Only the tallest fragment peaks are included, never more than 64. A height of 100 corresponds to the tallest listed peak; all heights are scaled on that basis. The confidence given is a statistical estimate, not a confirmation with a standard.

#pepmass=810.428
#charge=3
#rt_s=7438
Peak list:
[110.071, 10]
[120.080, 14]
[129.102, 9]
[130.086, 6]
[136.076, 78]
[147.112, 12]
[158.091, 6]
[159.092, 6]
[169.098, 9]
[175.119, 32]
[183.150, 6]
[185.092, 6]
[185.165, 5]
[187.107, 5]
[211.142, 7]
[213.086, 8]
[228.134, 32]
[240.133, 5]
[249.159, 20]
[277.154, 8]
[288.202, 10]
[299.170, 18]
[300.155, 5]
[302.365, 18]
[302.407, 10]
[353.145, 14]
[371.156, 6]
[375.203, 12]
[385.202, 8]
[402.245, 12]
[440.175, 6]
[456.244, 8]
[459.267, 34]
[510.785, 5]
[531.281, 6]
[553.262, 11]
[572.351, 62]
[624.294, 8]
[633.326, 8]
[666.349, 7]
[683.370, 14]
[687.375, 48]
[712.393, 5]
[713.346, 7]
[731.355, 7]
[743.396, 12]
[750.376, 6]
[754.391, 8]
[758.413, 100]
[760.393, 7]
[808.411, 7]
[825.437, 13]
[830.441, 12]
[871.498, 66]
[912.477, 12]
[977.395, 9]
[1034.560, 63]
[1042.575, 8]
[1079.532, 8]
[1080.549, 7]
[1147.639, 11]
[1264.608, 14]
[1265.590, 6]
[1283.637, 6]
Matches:
1. LNAPSSLAASPDGTLYIADLGNIR	99%
Elemental formula: C106H173N29O36 | Calculated monoisotopic mass: 2428.2598 Da | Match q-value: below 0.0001
Peak annotations: y_1 175.119, y_2 288.202, y_3 402.245, y_4 459.267, y_5 572.351, y_6 687.375, y_7 758.413, y_8 871.498, y_9 1034.560, y_10 1147.639, b_2 228.134, b_3 299.170, b_7 683.370, b_9 825.437, b_10 912.477, y_1-NH3 158.091, b_6-NH3 553.262, b_7-NH3 666.349, b_9-NH3 808.411, b_14-H2O 1264.608, b_14-NH3 1265.590, int. AP 169.098, int. PS 185.092, int. PD 213.086, int. LY-CO 249.159, int. LY 277.154, int. IAD 300.155, int. ASPD 371.156, int. PSSL 385.202, int. PSSLA 456.244, Imm-Y 136.076

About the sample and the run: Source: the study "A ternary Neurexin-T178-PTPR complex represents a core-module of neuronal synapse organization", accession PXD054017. Organisms in this study: Mus musculus and Rattus norvegicus. The sample: material: brain membrane fraction; treatment: none (input membranes); method: Q Exactive HF-X, HCD top25. Digestion was done with trypsin. Fragmentation was carried out by HCD.